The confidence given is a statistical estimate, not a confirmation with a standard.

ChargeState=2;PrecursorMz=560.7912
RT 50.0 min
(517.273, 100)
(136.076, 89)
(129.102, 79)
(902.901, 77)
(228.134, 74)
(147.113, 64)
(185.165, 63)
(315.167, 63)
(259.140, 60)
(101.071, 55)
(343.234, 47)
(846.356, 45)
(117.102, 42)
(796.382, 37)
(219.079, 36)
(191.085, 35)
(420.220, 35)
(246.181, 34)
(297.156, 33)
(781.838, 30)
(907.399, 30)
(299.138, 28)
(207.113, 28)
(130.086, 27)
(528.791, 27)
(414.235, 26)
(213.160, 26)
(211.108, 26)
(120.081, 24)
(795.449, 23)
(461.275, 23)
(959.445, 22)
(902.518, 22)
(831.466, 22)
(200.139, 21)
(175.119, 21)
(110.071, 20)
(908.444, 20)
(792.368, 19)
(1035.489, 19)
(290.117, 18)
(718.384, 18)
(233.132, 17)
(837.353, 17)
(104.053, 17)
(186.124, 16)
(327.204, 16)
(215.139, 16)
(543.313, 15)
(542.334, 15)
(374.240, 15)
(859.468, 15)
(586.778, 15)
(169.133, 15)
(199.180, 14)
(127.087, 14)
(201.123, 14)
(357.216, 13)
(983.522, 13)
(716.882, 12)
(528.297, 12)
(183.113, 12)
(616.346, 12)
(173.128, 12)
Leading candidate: M[Oxidation]AALM[Oxidation]EVPVK
Estimated confidence: confident
Modifications: oxidation on M1 and oxidation on M5
Mass error: +0.9 ppm
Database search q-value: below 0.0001
Measured neutral mass: 1119.568 Da
Marked peaks:
y1	147.113
y2	246.181
y3	343.234
y6	718.384
y7	831.466
b2	219.079
b3	290.117
y1-18	129.102
y1-17	130.086
a2	191.085
precursor-64^2	528.791
imm(M)	104.053
Another precursor seems to contribute: VQVILEC[Carbamidomethyl]TEHKDSGMPGTSR (4+, m/z 561.77): y1 175.119, b2 228.134, b3 327.204, y4 420.220, y5 517.273, y8 792.368, y9 907.399, y10 1035.489

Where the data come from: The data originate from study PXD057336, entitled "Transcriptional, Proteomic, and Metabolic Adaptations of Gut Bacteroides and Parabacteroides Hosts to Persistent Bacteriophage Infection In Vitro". Digestion was done with trypsin. Mass spectrometer: Orbitrap Exploris 480. Fragmentation method: HCD.